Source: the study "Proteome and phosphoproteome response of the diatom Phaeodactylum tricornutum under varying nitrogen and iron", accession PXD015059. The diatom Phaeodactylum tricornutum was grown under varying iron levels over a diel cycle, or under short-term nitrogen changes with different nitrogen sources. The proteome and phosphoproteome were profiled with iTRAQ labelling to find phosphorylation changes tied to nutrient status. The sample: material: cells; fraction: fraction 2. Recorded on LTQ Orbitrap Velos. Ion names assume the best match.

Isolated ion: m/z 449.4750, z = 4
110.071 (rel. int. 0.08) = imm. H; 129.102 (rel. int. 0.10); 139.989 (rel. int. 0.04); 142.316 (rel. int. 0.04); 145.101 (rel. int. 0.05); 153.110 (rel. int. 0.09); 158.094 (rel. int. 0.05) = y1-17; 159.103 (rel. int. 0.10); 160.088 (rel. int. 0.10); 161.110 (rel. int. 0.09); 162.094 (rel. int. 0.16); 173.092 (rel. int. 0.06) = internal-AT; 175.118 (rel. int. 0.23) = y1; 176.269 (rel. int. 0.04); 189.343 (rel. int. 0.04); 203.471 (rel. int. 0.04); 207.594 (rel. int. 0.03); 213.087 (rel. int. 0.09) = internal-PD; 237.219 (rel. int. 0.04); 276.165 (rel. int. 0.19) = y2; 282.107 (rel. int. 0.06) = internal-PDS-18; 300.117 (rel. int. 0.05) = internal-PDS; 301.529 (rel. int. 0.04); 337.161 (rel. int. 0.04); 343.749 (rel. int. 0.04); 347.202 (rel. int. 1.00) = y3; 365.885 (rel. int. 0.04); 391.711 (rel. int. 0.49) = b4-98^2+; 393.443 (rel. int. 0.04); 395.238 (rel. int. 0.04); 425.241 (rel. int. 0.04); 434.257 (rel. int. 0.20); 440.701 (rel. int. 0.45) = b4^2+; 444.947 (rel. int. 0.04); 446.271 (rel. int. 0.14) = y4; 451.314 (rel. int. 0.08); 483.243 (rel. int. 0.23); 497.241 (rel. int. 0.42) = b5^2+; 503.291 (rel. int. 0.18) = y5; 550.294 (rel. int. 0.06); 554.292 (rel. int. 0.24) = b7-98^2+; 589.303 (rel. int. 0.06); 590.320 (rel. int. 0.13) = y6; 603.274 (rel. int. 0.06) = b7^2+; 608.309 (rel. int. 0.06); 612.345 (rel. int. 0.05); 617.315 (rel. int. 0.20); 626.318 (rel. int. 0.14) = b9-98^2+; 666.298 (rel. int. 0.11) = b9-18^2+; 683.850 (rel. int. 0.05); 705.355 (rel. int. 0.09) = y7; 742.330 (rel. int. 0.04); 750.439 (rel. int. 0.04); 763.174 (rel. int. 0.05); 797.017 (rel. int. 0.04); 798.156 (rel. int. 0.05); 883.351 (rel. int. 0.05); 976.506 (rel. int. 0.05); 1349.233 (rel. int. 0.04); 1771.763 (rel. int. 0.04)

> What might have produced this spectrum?
[iTRAQ8plex]-RHS[Phospho]DLPDSGVATR
Chance of being right: 0.99

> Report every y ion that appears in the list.
y1, y2, y3, y4, y5, y6 and y7.

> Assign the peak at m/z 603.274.
Identity of m/z 603.274: b7^2+ - the first 7 residues (RHSDLPD), charge 2+.